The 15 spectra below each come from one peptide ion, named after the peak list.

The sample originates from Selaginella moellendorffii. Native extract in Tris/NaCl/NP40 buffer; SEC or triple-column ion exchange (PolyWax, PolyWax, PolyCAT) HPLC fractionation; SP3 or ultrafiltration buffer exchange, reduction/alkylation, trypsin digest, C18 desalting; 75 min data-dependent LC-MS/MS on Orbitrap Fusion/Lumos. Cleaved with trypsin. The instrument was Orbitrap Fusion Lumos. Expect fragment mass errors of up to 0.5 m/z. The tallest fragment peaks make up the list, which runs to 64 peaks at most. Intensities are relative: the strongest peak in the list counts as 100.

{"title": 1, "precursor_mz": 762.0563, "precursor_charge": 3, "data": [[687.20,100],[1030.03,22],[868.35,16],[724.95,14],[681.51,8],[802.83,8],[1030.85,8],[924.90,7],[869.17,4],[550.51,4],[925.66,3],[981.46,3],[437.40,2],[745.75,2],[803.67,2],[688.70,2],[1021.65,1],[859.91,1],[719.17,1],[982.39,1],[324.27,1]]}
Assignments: {"324.27": "b3", "437.40": "b4", "550.51": "b5", "681.51": "b6", "802.83": "y13^2+ or b14-18^2+", "868.35": "y14^2+ or b15^2+", "924.90": "y15^2+", "981.46": "y16^2+"}
Sequence: [+42.0106]-ALPLLMNNNEFNHALEVFR - fairly high, 90%
Monoisotopic mass: 2283.1470 Da; Precursor mass error: +0.0 ppm; Cleavages seen: 4 of 18; Measured neutral mass: 2283.147 Da

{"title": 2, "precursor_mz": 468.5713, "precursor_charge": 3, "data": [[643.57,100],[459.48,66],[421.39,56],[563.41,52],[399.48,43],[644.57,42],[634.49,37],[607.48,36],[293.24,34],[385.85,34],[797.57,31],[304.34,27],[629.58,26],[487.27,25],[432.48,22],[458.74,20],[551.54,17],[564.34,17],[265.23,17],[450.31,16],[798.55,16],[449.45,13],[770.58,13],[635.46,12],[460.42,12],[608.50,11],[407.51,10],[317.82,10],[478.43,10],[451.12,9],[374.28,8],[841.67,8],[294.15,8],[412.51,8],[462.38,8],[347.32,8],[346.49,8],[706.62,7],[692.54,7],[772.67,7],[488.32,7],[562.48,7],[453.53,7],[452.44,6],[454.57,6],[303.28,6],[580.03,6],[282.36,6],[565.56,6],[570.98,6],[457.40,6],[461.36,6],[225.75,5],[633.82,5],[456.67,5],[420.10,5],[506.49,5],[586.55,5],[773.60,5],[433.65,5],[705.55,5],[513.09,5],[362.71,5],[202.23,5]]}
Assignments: {"303.28": "y3", "304.34": "b5^2+", "317.82": "y6^2+", "385.85": "b6^2+", "399.48": "y7^2+", "421.39": "b7^2+", "432.48": "y4", "433.65": "y4 13C", "478.43": "b4", "551.54": "b9^2+", "563.41": "y5", "564.34": "y5 13C", "580.03": "b10^2+", "607.48": "b5", "608.50": "b5 13C", "629.58": "b11^2+", "634.49": "y6", "635.46": "y6 13C", "770.58": "b6", "797.57": "y7", "798.55": "y7 13C", "841.67": "b7"}
Sequence: LHQVEYAMEGVK - high, 99%
Monoisotopic mass: 1402.6915 Da; Precursor mass error: +0.4 ppm; Cleavages seen: 8 of 11; Measured neutral mass: 1402.692 Da

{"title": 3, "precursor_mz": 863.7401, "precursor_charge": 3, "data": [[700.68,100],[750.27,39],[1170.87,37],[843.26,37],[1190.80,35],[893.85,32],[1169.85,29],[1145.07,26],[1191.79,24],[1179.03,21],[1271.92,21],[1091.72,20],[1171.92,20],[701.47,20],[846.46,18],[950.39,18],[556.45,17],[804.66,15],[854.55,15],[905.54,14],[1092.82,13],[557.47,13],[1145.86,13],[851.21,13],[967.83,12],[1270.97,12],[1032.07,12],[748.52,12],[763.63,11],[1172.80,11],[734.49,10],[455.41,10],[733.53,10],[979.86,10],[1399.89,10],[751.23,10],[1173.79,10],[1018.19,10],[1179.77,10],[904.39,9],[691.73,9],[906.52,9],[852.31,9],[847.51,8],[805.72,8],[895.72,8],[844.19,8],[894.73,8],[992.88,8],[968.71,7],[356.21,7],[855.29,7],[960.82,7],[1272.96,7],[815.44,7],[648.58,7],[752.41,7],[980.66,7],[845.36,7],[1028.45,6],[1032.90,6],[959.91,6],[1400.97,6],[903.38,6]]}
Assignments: {"648.58": "y6", "691.73": "y13-18^2+ or b6", "700.68": "y13^2+", "750.27": "y14^2+", "763.63": "y7", "804.66": "b7", "805.72": "b7 13C", "843.26": "y16^2+", "893.85": "y17^2+", "905.54": "b8", "906.52": "b8 13C", "950.39": "y18^2+", "967.83": "y9", "968.71": "y9 13C", "1091.72": "b10", "1092.82": "b10 13C", "1169.85": "b22-18^2+", "1179.03": "b22^2+", "1190.80": "b11", "1191.79": "b11 13C", "1399.89": "y13", "1400.97": "y13 13C"}
Sequence: SDVPEYLTGEVPGDYGFDPFGLSK - fairly high, 90%
Monoisotopic mass: 2588.1959 Da; Precursor mass error: +1.0 ppm; Cleavages seen: 9 of 23; Measured neutral mass: 2588.198 Da

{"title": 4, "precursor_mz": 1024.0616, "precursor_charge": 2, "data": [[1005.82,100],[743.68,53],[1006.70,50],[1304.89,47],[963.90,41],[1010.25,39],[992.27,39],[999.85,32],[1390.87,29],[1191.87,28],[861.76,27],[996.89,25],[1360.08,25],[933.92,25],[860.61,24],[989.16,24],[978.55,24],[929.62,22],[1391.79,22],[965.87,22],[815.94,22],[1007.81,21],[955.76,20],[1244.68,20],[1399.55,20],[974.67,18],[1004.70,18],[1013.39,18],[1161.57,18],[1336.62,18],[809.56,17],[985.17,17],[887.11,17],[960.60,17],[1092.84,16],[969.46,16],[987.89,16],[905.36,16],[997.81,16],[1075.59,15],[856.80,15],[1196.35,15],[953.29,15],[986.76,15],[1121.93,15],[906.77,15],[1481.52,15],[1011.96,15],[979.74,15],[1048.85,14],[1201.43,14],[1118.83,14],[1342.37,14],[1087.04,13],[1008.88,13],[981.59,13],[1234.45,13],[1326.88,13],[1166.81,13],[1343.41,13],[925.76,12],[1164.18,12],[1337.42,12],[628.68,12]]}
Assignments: {"628.68": "y6", "743.68": "y7", "856.80": "y8", "929.62": "b9", "955.76": "y9", "1092.84": "b10", "1118.83": "y10", "1191.87": "b11", "1304.89": "b12", "1360.08": "y13"}
Sequence: [-17.0265]-QNTFTIGALYVLDPLTAVK - fairly high, 90%
Monoisotopic mass: 2046.1037 Da; Precursor mass error: +2.4 ppm; Cleavages seen: 6 of 18; Measured neutral mass: 2046.109 Da

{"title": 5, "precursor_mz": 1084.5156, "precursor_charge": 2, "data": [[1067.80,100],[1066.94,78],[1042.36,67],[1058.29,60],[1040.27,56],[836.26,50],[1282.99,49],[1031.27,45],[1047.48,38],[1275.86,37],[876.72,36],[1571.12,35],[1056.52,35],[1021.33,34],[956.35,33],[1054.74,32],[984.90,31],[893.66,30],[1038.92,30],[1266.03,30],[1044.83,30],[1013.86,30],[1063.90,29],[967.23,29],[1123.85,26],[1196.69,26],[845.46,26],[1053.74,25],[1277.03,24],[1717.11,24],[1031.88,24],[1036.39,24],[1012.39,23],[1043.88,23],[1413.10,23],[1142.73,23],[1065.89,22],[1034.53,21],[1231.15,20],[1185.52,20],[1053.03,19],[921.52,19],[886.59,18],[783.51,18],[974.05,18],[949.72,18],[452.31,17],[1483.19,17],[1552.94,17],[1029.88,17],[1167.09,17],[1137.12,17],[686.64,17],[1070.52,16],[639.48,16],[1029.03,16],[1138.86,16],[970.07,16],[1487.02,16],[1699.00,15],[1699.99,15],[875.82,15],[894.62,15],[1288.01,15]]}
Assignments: {"452.31": "y4", "686.64": "y6", "875.82": "b10-18", "886.59": "y8", "893.66": "b10", "894.62": "b10 13C", "949.72": "y17^2+", "1013.86": "y19^2+", "1138.86": "y10", "1275.86": "y11", "1277.03": "y11 13C", "1282.99": "b13", "1413.10": "y12", "1571.12": "y14", "1699.00": "b17-18", "1699.99": "b17-18 13C", "1717.11": "b17"}
Sequence: AAGAVEVGTHHHDAESFTFGK - high, 98%
Monoisotopic mass: 2167.0083 Da; Precursor mass error: +3.9 ppm; Cleavages seen: 9 of 20; Measured neutral mass: 2167.017 Da

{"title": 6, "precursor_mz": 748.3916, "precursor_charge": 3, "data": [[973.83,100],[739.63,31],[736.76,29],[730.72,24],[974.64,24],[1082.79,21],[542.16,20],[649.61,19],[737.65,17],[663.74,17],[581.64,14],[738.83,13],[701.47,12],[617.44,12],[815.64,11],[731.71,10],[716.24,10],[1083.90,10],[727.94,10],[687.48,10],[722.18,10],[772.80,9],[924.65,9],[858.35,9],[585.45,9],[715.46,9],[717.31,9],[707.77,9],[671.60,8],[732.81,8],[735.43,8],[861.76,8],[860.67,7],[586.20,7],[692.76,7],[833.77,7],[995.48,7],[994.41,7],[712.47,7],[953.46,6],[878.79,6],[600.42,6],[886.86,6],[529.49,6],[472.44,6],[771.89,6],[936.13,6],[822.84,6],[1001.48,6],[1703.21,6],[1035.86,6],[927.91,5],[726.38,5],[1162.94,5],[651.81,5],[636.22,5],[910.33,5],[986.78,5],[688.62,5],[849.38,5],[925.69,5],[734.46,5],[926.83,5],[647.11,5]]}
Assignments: {"472.44": "y4", "529.49": "y5", "542.16": "y11^2+", "581.64": "b11^2+", "585.45": "y12^2+", "600.42": "y6", "671.60": "y7", "687.48": "b13^2+", "858.35": "b17^2+", "936.13": "b19^2+", "1082.79": "y11", "1083.90": "y11 13C"}
Sequence: QGAHFYGVTISPDQAAAGVVVR - high, 99%
Monoisotopic mass: 2242.1495 Da; Precursor mass error: +1.6 ppm; Cleavages seen: 8 of 21; Measured neutral mass: 2242.153 Da

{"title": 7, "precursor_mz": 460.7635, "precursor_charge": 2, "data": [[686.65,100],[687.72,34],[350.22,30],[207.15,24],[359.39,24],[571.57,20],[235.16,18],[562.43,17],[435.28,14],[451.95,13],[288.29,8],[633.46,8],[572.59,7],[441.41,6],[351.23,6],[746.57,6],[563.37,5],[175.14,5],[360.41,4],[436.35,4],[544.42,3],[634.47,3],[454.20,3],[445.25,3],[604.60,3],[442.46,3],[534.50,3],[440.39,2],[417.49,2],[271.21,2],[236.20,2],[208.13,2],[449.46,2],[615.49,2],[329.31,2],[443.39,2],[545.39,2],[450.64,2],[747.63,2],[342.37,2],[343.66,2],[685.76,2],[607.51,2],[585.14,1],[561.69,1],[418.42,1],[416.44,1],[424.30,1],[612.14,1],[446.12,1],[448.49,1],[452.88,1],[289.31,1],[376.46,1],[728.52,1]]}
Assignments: {"175.14": "y1", "207.15": "a2", "235.16": "b2", "271.21": "y2-17", "288.29": "y2", "350.22": "b3", "351.23": "b3 13C", "359.39": "y3", "360.41": "y3 13C", "417.49": "y7^2+", "435.28": "a4", "440.39": "y4-18", "441.41": "y4-17", "442.46": "y4-17 13C", "445.25": "b4-18", "451.95": "prec-18^2+", "534.50": "a5", "544.42": "b5-18", "562.43": "b5", "563.37": "b5 13C", "571.57": "y5", "572.59": "y5 13C", "633.46": "b6", "634.47": "b6 13C", "686.65": "y6", "687.72": "y6 13C", "746.57": "b7", "747.63": "b7 13C"}
Sequence: SFDIVALR - high, 99%
Monoisotopic mass: 919.5127 Da; Precursor mass error: -0.3 ppm; Cleavages seen: 6 of 7; Measured neutral mass: 919.512 Da

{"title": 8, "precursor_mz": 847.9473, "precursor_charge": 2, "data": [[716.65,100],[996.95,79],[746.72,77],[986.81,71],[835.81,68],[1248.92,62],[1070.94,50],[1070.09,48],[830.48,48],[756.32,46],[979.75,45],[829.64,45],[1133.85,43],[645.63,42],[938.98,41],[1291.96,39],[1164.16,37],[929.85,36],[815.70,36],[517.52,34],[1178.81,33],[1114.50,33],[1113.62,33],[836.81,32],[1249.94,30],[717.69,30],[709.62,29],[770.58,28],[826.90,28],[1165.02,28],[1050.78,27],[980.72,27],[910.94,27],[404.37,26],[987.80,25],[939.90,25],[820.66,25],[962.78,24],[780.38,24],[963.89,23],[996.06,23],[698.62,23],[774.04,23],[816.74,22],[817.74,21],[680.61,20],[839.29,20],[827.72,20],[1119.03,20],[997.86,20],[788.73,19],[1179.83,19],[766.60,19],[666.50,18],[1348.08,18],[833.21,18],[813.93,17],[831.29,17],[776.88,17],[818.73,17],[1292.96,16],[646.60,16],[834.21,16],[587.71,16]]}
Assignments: {"404.37": "y3", "517.52": "y4", "645.63": "y5", "646.60": "y5 13C", "698.62": "y6-18", "709.62": "b6", "716.65": "y6", "717.69": "y6 13C", "756.32": "y13^2+", "766.60": "b7", "815.70": "y7", "816.74": "y7 13C", "839.29": "prec-18^2+", "929.85": "y8", "962.78": "b9-17", "979.75": "b9", "980.72": "b9 13C", "986.81": "y9", "987.80": "y9 13C", "1050.78": "b10", "1133.85": "y10", "1178.81": "b11", "1179.83": "b11 13C", "1248.92": "y11", "1249.94": "y11 13C", "1291.96": "b12", "1292.96": "b12 13C", "1348.08": "y12"}
Sequence: IAYVDFGNVAQLTQR - high, 99%
Monoisotopic mass: 1693.8788 Da; Precursor mass error: +0.8 ppm; Cleavages seen: 11 of 14; Measured neutral mass: 1693.880 Da

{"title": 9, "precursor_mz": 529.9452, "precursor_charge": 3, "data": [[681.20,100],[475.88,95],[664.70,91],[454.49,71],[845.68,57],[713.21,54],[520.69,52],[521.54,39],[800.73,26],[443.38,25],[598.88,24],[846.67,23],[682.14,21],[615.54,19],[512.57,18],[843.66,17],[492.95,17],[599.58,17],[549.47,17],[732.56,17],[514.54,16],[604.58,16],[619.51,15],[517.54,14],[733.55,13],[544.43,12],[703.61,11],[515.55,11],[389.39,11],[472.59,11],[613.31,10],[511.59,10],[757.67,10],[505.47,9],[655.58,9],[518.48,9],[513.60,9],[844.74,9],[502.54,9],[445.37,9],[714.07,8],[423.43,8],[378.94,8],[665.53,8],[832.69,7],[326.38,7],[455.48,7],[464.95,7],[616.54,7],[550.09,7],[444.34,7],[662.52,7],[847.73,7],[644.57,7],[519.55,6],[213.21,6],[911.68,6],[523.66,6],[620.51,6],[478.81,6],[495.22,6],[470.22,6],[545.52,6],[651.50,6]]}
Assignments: {"378.94": "b7^2+", "443.38": "b8^2+ or y13^3+", "475.88": "y14^3+", "492.95": "b9^2+", "505.47": "y5 or y10-17^2+", "549.47": "y11^2+", "598.88": "y12^2+", "604.58": "y6", "664.70": "y13^2+", "703.61": "y7", "713.21": "y14^2+"}
Sequence: YPMVAGHEVVGTVTK - high, 99%
Monoisotopic mass: 1586.8127 Da; Precursor mass error: +0.7 ppm; Cleavages seen: 7 of 14; Measured neutral mass: 1586.814 Da

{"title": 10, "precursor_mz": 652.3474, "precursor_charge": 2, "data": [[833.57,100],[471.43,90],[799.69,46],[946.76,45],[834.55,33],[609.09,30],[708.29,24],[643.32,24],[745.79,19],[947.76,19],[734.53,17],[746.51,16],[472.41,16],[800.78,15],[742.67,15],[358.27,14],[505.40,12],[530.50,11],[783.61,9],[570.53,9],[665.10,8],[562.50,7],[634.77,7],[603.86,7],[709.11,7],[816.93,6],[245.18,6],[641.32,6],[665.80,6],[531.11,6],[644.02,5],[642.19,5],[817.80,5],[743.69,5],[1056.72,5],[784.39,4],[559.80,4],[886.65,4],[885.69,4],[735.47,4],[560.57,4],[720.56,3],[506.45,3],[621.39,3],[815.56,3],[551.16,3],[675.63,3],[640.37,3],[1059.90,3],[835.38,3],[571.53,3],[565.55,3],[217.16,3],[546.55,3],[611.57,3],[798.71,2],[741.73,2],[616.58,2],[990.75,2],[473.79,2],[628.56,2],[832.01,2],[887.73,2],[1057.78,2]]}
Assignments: {"245.18": "b2", "358.27": "b3", "505.40": "b4", "506.45": "b4 13C", "530.50": "y10^2+", "546.55": "y5", "562.50": "b5", "628.56": "y6-17", "643.32": "prec-18^2+", "742.67": "y7", "743.69": "y7 13C", "799.69": "y8", "800.78": "y8 13C", "886.65": "b8", "887.73": "b8 13C", "946.76": "y9", "947.76": "y9 13C", "1056.72": "b10", "1057.78": "b10 13C", "1059.90": "y10"}
Sequence: DEIFGPVQAVTK - high, 99%
Monoisotopic mass: 1302.6820 Da; Precursor mass error: -1.3 ppm; Cleavages seen: 7 of 11; Measured neutral mass: 1302.680 Da

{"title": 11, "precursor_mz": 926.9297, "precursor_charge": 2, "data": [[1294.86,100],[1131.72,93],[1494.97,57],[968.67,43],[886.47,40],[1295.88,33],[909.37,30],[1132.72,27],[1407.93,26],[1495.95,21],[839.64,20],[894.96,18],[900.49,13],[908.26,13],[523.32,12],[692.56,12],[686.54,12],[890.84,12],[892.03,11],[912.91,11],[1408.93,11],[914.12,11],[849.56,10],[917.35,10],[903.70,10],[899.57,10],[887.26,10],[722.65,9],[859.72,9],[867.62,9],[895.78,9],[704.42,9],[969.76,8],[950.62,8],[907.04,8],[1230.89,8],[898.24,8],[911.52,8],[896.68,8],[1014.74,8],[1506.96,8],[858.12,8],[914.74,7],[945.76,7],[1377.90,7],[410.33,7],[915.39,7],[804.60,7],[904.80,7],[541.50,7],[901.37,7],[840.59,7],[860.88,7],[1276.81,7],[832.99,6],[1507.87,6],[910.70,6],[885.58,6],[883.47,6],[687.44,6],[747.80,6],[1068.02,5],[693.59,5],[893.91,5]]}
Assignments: {"541.50": "b6-18", "692.56": "y6", "693.59": "y6 13C", "722.65": "b7", "804.60": "y13^2+", "839.64": "y7", "840.59": "y7 13C", "867.62": "b8-18", "885.58": "b8", "950.62": "y8-18", "968.67": "y8", "969.76": "y8 13C", "1014.74": "b9", "1131.72": "y9", "1132.72": "y9 13C", "1276.81": "y10-18", "1294.86": "y10", "1295.88": "y10 13C", "1377.90": "b12", "1407.93": "y11", "1408.93": "y11 13C", "1494.97": "y12", "1495.95": "y12 13C", "1506.96": "b13", "1507.87": "b13 13C"}
Sequence: STGISLYYEM[+15.9949]SEESLK - high, 99%
Monoisotopic mass: 1851.8448 Da; Precursor mass error: +0.0 ppm; Cleavages seen: 10 of 15; Measured neutral mass: 1851.845 Da

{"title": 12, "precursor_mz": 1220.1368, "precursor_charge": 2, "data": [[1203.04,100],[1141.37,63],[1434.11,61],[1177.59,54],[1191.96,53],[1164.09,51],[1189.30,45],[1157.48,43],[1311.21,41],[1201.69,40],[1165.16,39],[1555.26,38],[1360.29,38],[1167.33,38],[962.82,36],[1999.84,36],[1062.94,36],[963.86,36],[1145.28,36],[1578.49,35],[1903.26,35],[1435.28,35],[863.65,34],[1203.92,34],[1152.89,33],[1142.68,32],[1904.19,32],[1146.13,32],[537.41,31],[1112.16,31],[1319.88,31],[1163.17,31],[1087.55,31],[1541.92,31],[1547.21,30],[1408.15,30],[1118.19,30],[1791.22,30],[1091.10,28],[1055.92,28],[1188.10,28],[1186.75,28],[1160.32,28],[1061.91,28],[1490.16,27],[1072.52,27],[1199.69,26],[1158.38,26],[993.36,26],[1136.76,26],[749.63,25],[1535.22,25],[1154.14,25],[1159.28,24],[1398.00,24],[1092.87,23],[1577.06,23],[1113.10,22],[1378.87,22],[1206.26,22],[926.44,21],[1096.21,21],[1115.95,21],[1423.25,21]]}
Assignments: {"537.41": "y4", "749.63": "y6", "863.65": "y7", "962.82": "y8", "1061.91": "y9", "1062.94": "y18^2+", "1378.87": "b12", "1434.11": "y12", "1435.28": "y12 13C", "1547.21": "y13", "1577.06": "b14", "1903.26": "b17", "1904.19": "b17 13C"}
Sequence: DVTTSFLELDQEVVNVILNYK - fairly high, 90%
Monoisotopic mass: 2438.2581 Da; Precursor mass error: +0.4 ppm; Cleavages seen: 8 of 20; Measured neutral mass: 2438.259 Da

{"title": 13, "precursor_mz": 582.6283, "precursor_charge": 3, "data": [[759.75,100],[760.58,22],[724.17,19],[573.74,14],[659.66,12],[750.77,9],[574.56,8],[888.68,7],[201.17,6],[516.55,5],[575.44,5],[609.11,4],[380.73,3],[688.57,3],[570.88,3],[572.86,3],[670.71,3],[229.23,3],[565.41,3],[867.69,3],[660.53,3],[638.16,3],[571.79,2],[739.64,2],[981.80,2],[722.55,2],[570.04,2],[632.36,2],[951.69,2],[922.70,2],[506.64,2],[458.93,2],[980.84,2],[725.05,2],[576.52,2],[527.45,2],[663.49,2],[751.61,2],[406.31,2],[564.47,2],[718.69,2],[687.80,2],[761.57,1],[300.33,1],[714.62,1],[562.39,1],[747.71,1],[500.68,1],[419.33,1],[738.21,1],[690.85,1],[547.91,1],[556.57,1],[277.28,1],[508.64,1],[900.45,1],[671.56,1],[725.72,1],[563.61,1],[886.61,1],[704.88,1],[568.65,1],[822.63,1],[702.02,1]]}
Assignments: {"201.17": "a2", "229.23": "b2", "573.74": "y10^2+", "609.11": "y11^2+", "659.66": "y12^2+", "724.17": "y13^2+", "750.77": "y14-18^2+ or y14-17^2+", "759.75": "y14^2+"}
Sequence: DIAETALNAHFVETSK - fairly high, 90%
Monoisotopic mass: 1744.8632 Da; Precursor mass error: -0.1 ppm; Cleavages seen: 5 of 15; Measured neutral mass: 1744.863 Da

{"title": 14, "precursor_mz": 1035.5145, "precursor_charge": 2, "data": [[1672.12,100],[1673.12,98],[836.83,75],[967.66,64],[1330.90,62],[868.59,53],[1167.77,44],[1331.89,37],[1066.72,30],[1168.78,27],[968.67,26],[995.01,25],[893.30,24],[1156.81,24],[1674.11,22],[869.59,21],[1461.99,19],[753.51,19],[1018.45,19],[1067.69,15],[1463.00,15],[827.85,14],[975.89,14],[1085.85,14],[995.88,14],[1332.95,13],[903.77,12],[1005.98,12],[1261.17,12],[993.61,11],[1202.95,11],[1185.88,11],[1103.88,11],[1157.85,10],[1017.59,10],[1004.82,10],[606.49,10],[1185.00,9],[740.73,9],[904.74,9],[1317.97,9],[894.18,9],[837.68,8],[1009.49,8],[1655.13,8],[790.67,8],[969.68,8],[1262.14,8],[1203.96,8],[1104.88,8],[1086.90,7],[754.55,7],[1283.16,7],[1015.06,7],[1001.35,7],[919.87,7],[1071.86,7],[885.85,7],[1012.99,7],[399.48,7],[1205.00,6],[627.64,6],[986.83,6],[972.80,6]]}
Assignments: {"399.48": "b4", "606.49": "y5", "740.73": "b7", "753.51": "y6", "754.55": "y6 13C", "836.83": "y14^2+", "868.59": "y7", "869.59": "y7 13C", "885.85": "b8-18", "893.30": "y15^2+", "903.77": "b8", "904.74": "b8 13C", "919.87": "y16-18^2+", "967.66": "y8", "968.67": "y8 13C", "986.83": "b9-18", "1004.82": "b9", "1066.72": "y9", "1067.69": "y9 13C", "1085.85": "b10-18", "1086.90": "b10-18 13C", "1103.88": "b10", "1104.88": "b10 13C", "1167.77": "y10", "1168.78": "y10 13C", "1202.95": "b11", "1203.96": "b11 13C", "1317.97": "b12", "1330.90": "y11", "1331.89": "y11 13C", "1461.99": "y12", "1463.00": "y12 13C", "1672.12": "y14", "1673.12": "y14 13C"}
Sequence: LTALPLMYTVVDFDNSDR - high, 99%
Monoisotopic mass: 2069.0139 Da; Precursor mass error: +0.2 ppm; Cleavages seen: 10 of 17; Measured neutral mass: 2069.014 Da

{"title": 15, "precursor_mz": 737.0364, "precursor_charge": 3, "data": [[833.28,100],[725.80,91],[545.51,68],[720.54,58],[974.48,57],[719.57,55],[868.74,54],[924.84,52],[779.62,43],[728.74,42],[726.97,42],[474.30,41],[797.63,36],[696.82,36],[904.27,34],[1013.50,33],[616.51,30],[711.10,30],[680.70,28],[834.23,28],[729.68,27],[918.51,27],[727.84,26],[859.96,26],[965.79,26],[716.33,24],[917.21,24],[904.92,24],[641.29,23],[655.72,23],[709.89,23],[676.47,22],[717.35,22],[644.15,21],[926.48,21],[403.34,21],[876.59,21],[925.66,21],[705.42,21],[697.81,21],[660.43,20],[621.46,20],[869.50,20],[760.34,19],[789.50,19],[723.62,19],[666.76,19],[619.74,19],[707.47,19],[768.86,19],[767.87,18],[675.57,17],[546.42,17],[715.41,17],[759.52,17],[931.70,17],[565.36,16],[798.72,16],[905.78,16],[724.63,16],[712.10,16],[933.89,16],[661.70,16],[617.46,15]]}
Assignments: {"403.34": "y3", "474.30": "y4", "545.51": "y5", "546.42": "y5 13C", "616.51": "y6", "617.46": "y6 13C", "619.74": "b11^2+", "676.47": "b6", "705.42": "b13^2+", "711.10": "y14^2+", "767.87": "y15^2+", "789.50": "b7", "797.63": "b15^2+", "833.28": "b16^2+", "868.74": "b17^2+", "904.27": "b18^2+", "918.51": "b8", "924.84": "y18^2+", "974.48": "y19^2+"}
Sequence: DFVENAIEYGVATALAAANNR - high, 99%
Monoisotopic mass: 2208.0811 Da; Precursor mass error: +2.8 ppm; Cleavages seen: 11 of 20; Measured neutral mass: 2208.087 Da